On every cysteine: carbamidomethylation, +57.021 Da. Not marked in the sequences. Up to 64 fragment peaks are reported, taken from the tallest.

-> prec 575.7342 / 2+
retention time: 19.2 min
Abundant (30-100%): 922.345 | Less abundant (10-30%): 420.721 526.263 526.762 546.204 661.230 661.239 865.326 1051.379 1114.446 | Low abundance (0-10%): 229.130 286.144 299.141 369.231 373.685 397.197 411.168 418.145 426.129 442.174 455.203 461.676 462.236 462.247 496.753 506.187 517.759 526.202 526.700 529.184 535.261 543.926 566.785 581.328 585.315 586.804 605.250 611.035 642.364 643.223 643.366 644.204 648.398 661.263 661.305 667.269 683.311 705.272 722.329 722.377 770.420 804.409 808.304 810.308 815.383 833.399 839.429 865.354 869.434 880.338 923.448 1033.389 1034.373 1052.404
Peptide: VEGGFDQY(+79.97)R (0.99)
Modified residues: phosphorylation on Y8 | Formula: C47H68N13O19P | Calculated mass: 1149.4492 Da | Share of listed intensity explained: 50% | Bonds covered: 7 of 8 | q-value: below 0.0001 | From protein: ATP-binding cassette sub-family F member 3 (ABCF3, Q9NUQ8) | Position in protein: 688-696 | Precursor neutral mass: 1149.454 Da | Residues whose order the peaks leave open: Y8-R9
Peak annotations:
286.14	b3
418.15	y2
461.68	y7 2+
526.20	y8 2+
526.70	y8 2+ isotope
529.18	y3-NH3
546.20	y3
605.25	b6
643.22	y4-H2O
644.20	y4-NH3
661.23	y4
808.30	y5
865.33	y6
922.35	y7
1033.39	y8-H2O
1034.37	y8-NH3
1051.38	y8

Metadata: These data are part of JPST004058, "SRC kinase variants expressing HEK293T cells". The sample under study is from Homo sapiens. Protease used: trypsin.